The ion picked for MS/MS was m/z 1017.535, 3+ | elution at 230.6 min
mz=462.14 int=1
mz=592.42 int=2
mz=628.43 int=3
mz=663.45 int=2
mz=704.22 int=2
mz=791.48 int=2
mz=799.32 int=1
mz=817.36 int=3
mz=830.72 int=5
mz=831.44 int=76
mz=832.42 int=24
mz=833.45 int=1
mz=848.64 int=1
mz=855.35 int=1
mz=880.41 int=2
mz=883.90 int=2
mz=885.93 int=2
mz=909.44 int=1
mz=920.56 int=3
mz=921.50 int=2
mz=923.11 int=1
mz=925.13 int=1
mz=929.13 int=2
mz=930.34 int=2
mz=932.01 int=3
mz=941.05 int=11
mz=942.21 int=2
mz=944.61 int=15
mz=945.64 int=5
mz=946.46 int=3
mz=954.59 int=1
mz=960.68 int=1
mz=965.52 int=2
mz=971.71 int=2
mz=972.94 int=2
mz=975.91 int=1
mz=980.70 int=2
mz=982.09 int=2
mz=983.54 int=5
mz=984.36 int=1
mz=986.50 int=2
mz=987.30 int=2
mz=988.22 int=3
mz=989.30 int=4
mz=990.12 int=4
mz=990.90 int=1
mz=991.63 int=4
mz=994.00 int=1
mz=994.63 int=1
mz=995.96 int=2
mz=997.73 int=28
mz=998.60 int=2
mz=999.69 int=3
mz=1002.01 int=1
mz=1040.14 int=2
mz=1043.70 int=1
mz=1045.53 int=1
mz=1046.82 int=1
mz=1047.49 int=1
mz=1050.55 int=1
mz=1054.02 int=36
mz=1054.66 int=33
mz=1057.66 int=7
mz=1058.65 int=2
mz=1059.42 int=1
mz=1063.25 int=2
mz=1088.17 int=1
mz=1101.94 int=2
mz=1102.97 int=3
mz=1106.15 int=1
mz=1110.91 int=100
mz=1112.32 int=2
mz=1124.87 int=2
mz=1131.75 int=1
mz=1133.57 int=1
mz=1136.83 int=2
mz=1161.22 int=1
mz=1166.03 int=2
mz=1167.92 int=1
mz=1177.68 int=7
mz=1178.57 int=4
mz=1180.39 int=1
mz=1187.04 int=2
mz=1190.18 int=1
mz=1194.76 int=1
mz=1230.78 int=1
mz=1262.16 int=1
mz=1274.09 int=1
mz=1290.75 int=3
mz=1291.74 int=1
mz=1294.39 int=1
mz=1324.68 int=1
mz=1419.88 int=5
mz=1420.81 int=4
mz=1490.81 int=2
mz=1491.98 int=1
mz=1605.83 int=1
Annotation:
831.44 y6
944.61 y7
1057.66 y8
628.43 b3
920.56 b5
1177.68 b8
1290.75 b9
1419.88 b10
1490.81 b11
941.05 b14(2+)
997.73 b15(2+)
1054.02 b16(2+)
1110.91 b17(2+)
932.01 b14-H2O(2+)
832.42 y6 M+1
921.50 b5 M+1
945.64 y7 M+1
1058.65 y8 M+1
1178.57 b8 M+1
1291.74 b9 M+1
1420.81 b10 M+1
1491.98 b11 M+1
Proposed sequence: [TMT6plex]-AK[Succinyl]VYEGSILEADC[Carbamidomethyl]DILIPAASEK[TMT6plex] [probable]
Monoisotopic mass: 3049.5935 Da
Explained intensity: 67%
Backbone bonds with an ion: 10 of 22
Organism: Rattus norvegicus

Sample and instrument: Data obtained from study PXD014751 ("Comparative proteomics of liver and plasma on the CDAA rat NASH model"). Taxonomy: Rattus norvegicus. Experimental condition: strain: Han Wistar (RjHan:WI); time: 12 weeks on diet; diet: CDAA and CSAA animals mixed in one TMT plex. Proteins were proteolysed with trypsin. MS instrument: Orbitrap Fusion Lumos | fragmentation: CID. Fragment m/z values are accurate only to about 0.5.